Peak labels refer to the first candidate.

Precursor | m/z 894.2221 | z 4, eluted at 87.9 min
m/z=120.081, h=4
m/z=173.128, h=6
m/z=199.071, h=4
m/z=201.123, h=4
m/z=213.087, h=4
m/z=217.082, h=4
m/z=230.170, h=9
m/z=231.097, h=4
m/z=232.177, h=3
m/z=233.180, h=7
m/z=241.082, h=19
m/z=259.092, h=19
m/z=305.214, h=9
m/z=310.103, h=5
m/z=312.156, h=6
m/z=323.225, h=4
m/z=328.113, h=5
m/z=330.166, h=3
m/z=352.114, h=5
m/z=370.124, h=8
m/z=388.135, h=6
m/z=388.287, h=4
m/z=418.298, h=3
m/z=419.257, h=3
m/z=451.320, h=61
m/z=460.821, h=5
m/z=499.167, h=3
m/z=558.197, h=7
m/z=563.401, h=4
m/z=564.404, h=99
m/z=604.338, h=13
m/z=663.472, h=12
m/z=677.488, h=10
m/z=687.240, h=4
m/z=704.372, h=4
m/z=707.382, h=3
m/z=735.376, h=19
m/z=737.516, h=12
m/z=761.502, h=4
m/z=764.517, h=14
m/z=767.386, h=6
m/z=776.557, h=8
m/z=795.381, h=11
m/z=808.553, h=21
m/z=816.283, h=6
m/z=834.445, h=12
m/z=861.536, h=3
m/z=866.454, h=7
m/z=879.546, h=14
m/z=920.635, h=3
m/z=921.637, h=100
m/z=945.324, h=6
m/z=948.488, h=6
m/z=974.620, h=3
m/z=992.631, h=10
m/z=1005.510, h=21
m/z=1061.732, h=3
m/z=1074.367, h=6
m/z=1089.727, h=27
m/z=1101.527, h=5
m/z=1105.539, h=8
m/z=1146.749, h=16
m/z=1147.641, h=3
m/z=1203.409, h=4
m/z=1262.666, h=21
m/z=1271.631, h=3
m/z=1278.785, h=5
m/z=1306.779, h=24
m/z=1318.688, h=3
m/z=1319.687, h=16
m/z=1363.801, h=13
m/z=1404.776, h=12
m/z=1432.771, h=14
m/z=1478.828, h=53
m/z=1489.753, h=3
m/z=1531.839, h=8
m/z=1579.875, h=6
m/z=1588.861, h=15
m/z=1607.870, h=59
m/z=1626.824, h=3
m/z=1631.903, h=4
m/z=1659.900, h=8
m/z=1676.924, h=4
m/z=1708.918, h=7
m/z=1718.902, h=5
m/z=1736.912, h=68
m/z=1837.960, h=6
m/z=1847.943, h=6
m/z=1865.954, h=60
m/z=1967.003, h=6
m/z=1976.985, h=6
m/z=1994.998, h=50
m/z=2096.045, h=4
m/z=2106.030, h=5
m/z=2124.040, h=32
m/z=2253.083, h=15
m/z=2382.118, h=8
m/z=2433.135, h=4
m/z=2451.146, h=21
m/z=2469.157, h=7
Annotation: {"int. SI-CO": 173.128, "int. ES-H2O": 199.071, "int. SI": 201.123, "int. ES": 217.082, "int. EE-CO": 231.097, "int. EE-H2O": 241.082, "int. EE": 259.092, "intact tag": 305.214, "int. ESI-H2O": 312.156, "int. ESI": 330.166, "int. EEE-H2O": 370.124, "int. EEE": 388.135, "y1": 451.320, "int. PAGC(cam)GD": 558.197, "y2": 564.404, "y3": 663.472, "b1": 737.516, "y4": 764.517, "b2": 808.553, "y5-H2O": 861.536, "y5": 879.546, "b3": 921.637, "y6-H2O": 974.620, "y6": 992.631, "a5": 1061.732, "b5": 1089.727, "b6": 1146.749, "a7": 1278.785, "b7": 1306.779, "b8": 1363.801, "b9": 1478.828, "y11": 1579.875, "b10": 1607.870, "y12": 1708.918, "b11-H2O": 1718.902, "b11": 1736.912, "y13": 1837.960, "b12-H2O": 1847.943, "b12": 1865.954, "y14": 1967.003, "b13-H2O": 1976.985, "b13": 1994.998, "y15": 2096.045, "b14-H2O": 2106.030, "b14": 2124.040, "b15": 2253.083, "b16": 2382.118, "b17-H2O": 2451.146, "b17": 2469.157}
Rank 1: (tmtpro)-K(tmtpro)AIPAGC(cam)GDEEEEEEESILDTVLK(tmtpro)
Reliability: 99%
Molecular formula: C135[13C]21H256N30[15N]6O55S
Precursor mass error: +0.1 ppm
Intensity explained: 73%
Cleavages seen: 22 of 23
Protein match: Complexin-2 (Cplx2, P84087)
Taxon: Rattus norvegicus
Neutral mass: 3572.859 Da

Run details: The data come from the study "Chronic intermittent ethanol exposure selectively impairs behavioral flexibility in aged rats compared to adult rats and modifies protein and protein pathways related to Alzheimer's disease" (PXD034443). This sample is of Rattus norvegicus origin. Digestion protease: trypsin. Acquisition instrument: Q Exactive HF.